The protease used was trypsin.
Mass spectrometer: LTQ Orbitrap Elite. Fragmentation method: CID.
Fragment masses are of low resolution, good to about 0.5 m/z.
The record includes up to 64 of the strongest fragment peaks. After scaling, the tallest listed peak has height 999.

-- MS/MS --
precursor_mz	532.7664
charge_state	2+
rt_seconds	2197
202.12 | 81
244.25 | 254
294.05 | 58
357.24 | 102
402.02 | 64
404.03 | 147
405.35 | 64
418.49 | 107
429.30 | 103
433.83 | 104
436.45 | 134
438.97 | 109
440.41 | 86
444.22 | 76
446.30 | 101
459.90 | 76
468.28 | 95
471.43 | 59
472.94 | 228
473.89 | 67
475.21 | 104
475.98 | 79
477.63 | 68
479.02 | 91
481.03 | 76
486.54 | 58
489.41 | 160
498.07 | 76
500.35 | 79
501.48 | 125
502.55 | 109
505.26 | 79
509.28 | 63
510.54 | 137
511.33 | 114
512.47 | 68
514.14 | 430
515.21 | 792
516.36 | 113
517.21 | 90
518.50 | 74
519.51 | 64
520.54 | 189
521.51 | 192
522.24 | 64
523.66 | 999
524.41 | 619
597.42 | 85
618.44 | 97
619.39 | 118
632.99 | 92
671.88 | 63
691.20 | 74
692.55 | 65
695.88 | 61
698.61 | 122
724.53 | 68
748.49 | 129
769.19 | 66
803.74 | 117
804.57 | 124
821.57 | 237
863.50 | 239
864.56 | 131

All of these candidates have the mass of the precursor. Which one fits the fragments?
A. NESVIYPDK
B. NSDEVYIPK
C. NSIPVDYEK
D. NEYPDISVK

Chosen: B (NSDEVYIPK). Matched fragment ions of the b and y series: 5 for A, 10 for B, 5 for C and 5 for D.

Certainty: confident
Fragment annotation: 202.12 -> b2, 244.25 -> y2, 357.24 -> y3, 446.30 -> b4, 523.66 -> p-H2O²⁺, 619.39 -> y5, 748.49 -> y6, 821.57 -> b7, 863.50 -> y7, 864.56 -> y7+i